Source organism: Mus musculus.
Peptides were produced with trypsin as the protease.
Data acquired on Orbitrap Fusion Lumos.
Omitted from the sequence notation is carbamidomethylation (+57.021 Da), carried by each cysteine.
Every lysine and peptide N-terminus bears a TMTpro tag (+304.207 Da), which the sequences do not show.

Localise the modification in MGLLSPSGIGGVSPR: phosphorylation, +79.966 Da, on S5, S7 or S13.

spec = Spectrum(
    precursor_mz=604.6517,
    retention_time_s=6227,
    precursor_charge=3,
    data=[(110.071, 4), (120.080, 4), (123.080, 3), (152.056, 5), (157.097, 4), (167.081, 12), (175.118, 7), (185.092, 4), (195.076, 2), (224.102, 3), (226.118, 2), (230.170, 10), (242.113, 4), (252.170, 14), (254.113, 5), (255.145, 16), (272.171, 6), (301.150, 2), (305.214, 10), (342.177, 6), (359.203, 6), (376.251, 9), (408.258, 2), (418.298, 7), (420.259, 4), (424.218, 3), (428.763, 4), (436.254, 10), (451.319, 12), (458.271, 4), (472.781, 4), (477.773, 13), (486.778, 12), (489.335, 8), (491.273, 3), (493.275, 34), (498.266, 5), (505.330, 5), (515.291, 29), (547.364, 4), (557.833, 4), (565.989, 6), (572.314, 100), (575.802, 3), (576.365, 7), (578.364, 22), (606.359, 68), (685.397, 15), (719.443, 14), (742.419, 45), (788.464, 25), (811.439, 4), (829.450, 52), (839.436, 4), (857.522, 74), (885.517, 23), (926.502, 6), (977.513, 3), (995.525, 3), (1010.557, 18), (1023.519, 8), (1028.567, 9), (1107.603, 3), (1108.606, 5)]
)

Site assignment: S5 (MGLLS(ph)PSGIGGVSPR). With the modification on S5 there is a fit to y9 at 829.450 and y10 at 926.502; with it on S7 there is not. It is S5, and not S13, that fits y6 at 572.314, y8 at 742.419 and y9 at 829.450.

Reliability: almost certain, 99%
Assigned peaks: 157.097 (int. GV), 167.081 (int. PS-H2O), 175.118 (y1), 185.092 (int. PS), 224.102 (int. PSG-H2O), 242.113 (int. PSG), 255.145 (y2-NH3), 272.171 (y2), 301.150 (int. GGVS), 305.214 (intact tag), 342.177 (y3-NH3), 359.203 (y3), 408.258 (a1), 436.254 (b1), 458.271 (y4), 493.275 (b2), 498.266 (y5-NH3), 515.291 (y5), 572.314 (y6), 578.364 (a3), 606.359 (b3), 685.397 (y7), 719.443 (b4), 742.419 (y8), 788.464 (b5-H3PO4), 811.439 (y9-H2O), 829.450 (y9), 885.517 (b6-H3PO4), 926.502 (y10), 995.525 (y11-H3PO4), 1108.606 (y12-H3PO4)